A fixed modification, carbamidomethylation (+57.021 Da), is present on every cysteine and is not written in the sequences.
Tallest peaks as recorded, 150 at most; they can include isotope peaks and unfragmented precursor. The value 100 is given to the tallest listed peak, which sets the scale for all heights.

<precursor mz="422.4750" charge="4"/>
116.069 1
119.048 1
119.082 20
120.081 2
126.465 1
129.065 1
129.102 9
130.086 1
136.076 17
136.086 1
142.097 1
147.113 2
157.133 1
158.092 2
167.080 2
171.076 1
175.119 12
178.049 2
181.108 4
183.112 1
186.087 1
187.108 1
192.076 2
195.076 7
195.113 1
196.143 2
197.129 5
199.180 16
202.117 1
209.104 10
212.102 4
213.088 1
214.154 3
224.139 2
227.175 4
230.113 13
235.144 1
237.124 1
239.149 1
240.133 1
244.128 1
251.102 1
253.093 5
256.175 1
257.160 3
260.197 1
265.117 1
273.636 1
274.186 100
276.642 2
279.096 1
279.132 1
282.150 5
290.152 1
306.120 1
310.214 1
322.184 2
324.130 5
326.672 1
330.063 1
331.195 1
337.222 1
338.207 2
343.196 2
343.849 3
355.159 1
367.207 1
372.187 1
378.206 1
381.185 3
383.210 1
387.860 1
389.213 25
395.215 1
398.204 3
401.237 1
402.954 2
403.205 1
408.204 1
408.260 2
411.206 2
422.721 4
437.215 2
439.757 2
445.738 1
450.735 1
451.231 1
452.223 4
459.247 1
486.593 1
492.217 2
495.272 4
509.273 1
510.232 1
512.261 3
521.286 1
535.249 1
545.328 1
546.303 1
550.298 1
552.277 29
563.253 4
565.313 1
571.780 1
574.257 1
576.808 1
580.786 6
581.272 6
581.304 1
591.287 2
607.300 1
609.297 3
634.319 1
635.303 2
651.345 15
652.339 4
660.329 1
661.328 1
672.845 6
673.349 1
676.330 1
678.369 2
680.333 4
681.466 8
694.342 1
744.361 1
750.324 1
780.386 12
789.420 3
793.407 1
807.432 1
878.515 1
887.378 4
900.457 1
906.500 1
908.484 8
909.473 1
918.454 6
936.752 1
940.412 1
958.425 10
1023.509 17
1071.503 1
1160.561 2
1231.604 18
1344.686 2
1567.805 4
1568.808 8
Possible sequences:
1. TQLIAHDKEVYDVR (confidence 0.99)
Modified residues: none
Calculated mass: 1685.8737 Da
Explained intensity: 65%
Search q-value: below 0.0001
Protein match: Uncharacterized protein (SMACR_07427, A0A8S8ZP71)
Residues: 385-398
Protein's organism: Sordaria macrospora
Measured neutral mass: 1685.871 Da
Fragment matches: imm(Y) (136.08), y1-NH3 (158.09), y1 (175.12), int AH-CO (181.11), y3++ (195.11), int LI-CO (199.18), a2 (202.12), int AH (209.10), b2-H2O (212.10), b2-NH3 (213.09), int LI (227.18), b2 (230.11), int DK (244.13), int YD-CO (251.10), int HD (253.09), y2-H2O (256.18), y2-NH3 (257.16), y2 (274.19), y4++ (276.64), int YD (279.10), int IAH (322.18), int AHD (324.13), b3 (343.20), y3-NH3 (372.19), int HDK (381.19), y3 (389.21), y10+++ (411.21), int IAHD (437.22), b8-NH3++ (445.74), int AHDK (452.22), y12+++ (486.59), int HDKE (510.23), y8++ (512.26), y4-NH3 (535.25), y4 (552.28), y9-H2O++ (571.78), y9++ (580.79), y10-H2O++ (607.30), y5-NH3 (634.32), y5 (651.35), y11++ (672.85), y11++ isotope (673.35), y6 (780.39), y7 (908.48), y8 (1023.51), y9 (1160.56), y10 (1231.60), y11 (1344.69), y13-H2O (1567.81), y13-NH3 (1568.81)

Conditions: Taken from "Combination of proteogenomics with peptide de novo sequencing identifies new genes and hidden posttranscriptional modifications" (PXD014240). Species sampled: Sordaria macrospora. Sample conditions: strain: R19027 (wild type); genotype: wild type; genome: PRJNA391581; material: mycelium; time: 7 days; medium: BMM liquid medium; method: trypsin digestion, pH 8. Digest: trypsin.